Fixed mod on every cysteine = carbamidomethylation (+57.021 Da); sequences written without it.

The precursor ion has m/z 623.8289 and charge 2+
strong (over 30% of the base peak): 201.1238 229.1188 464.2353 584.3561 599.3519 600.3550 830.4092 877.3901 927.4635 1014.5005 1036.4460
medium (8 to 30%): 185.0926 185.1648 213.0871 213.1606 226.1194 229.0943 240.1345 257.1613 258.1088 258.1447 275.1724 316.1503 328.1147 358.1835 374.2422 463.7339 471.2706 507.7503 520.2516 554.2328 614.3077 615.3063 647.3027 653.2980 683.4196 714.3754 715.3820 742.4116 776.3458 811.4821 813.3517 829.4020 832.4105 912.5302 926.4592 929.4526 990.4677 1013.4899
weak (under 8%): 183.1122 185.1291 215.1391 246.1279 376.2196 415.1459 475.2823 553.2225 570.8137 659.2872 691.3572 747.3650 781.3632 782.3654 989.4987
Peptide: [+27.9949]-GKDCAVIVTQK - very weak, 20%; GK[+27.9949]DCAVIVTQK - very weak, 5%
Peaks accounted for (best match): y2-H2O+ = 257.1613 | y2-NH3+ = 258.1447 | y2+ = 275.1724 | y3+ = 376.2196 | y4+ = 475.2823 | precursor-NH3++ = 615.3063 | b6+ = 659.2872

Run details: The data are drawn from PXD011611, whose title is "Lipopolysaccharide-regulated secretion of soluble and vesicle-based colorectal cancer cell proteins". Biological source: Homo sapiens. Sample details: health: colorectal cancer. Proteins were subjected to digestion with trypsin. Note that the data were acquired on Q Exactive with HCD fragmentation.